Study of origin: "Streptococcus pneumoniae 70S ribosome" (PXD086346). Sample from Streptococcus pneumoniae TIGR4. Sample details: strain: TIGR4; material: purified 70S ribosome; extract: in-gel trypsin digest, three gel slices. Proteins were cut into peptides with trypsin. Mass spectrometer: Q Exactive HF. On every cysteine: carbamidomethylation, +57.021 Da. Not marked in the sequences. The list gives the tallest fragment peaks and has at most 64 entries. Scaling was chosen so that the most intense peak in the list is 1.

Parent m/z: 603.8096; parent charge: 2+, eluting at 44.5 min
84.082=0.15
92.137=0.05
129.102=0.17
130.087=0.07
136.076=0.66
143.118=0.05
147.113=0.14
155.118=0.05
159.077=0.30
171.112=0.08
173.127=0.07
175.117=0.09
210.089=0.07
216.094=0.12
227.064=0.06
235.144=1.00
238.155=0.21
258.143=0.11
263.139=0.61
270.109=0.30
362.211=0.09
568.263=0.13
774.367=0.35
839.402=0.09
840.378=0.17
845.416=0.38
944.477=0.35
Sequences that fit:
#1 YVVAGDGQIRE	0.90
Modifications: none
Theoretical neutral mass: 1205.6041 Da
Mass error: +0.5 ppm
Intensity explained: 60%
Bonds covered: 3 of 10
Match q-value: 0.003
Protein match: Gamma-glutamyl phosphate reductase (proA, Q97R94)
Organism: Streptococcus pneumoniae
Peak annotations:
y7: 774.37
y8: 845.42
y9: 944.48
b2: 263.14
b3: 362.21
a2: 235.14
int VA-CO: 143.12
int VA: 171.11
Y immonium: 136.08